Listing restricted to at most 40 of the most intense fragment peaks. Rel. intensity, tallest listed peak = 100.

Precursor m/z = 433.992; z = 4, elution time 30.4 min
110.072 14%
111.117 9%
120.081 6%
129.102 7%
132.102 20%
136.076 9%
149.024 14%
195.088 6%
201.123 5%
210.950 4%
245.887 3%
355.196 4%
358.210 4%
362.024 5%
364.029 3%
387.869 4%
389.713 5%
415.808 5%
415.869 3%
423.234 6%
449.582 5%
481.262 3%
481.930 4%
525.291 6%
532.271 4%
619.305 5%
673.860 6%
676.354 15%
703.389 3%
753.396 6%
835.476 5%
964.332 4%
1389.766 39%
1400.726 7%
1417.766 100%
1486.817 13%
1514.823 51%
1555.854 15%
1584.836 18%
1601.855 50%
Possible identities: {"GHRPLDKKREEAPSL": "good, 90%"}
Modified residues: none
Elemental formula: C74H125N25O23
Taxon: Homo sapiens
What each peak is: b12 = 1417.766 | b13 = 1514.823 | b14 = 1601.855 | a12 = 1389.766 | y1 = 132.102 | b14-NH3 = 1584.836 | b6 = 676.354 | imm H = 110.072 | b2 = 195.088 | b11+++ = 449.582 | y2-H2O = 201.123

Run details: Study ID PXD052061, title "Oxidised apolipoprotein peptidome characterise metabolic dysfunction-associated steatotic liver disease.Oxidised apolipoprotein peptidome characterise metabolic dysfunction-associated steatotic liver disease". Sample organism: Homo sapiens. Sample conditions: material: serum. Enzyme: none (no digestion step). MS instrument: Q Exactive.